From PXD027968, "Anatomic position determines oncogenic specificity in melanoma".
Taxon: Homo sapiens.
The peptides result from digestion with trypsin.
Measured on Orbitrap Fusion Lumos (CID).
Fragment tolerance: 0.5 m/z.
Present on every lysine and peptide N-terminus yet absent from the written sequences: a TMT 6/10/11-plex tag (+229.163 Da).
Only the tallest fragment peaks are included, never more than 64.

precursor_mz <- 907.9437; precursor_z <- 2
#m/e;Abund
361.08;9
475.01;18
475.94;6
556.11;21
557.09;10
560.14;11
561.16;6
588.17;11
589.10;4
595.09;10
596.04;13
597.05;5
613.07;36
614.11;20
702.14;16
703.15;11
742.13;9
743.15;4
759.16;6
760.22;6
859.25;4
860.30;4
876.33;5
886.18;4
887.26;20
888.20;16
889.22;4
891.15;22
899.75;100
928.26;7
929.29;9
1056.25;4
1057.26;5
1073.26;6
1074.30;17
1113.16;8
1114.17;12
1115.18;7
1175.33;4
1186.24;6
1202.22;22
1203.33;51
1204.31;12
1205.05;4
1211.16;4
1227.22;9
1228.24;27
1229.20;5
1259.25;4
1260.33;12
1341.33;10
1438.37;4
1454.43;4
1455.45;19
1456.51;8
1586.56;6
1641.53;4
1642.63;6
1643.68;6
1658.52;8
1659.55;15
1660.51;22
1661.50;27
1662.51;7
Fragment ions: 556.11 y5, 613.07 y6 +G, 928.26 y8 +WE, 1113.16 y10 +GQ, 1227.22 y11 +N, 1454.43 y13 +NI, 361.08 b1 +M, 475.01 b2 +N, 588.17 b3 +I, 702.14 b4 +N, 759.16 b5 +G, 887.26 b6 +Q, 1073.26 b7 +W, 1259.25 b9 +EG, 595.09 y6-18, 596.04 y6-17, 560.14 a3, 859.25 a6, 742.13 y7 or b5-17, 899.75 prec-17^2, 475.94 b2 isotope, 589.10 b3 isotope, 597.05 y6-17 isotope
Candidates:
- MNINGQWEGE[Dehydrated]VNGR [medium]
Measured neutral mass: 1813.873 Da